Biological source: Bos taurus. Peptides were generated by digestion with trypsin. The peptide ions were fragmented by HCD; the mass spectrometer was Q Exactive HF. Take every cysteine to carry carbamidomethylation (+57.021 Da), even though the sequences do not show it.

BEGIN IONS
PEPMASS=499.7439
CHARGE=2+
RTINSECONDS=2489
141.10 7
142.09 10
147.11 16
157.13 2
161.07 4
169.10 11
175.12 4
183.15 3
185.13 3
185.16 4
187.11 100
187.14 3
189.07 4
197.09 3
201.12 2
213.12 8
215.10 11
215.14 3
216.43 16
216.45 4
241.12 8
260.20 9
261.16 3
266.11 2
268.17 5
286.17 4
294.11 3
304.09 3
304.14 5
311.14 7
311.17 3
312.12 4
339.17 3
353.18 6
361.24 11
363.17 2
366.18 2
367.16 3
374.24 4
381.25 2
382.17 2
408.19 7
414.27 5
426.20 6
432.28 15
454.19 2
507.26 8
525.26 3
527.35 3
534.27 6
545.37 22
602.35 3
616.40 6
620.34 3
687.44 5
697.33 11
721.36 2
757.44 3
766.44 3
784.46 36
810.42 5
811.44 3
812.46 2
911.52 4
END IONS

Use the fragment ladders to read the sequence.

From precursor m/z 499.7439 and charge 2+, the neutral mass comes to 997.473 Da.

We read the y series from the C-terminus, starting from water plus a proton (19.018):
y1 147.11: +128.09 = K
y? 261.16: +114.05 = possibly N, or G + G
y? 374.24: +113.08 = L/I
y? 534.27: +160.03 = C(+57.02)
y? 697.33: +163.06 = Y
y? 810.42: +113.09 = L/I
Final y -> MH+: 188.06 = a mass that would fit G + M, or S + T

So far the sequence reads <gap 188.06>LYCL<gap 114.05>K, with masses in place of the unread parts. L is written for L/I.

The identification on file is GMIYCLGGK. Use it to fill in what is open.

- GM: calculated 188.062, observed 188.06
- GG: calculated 114.043, observed 114.05
Its calculated mass is 997.473 Da, and the precursor gives 997.473.

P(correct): 0.99
Fragment annotation:
y1	147.11
a2	161.07
y2-NH3	187.11
b2	189.07
y3	261.16
y4	374.24
y5	534.27
y6	697.33
y7	810.42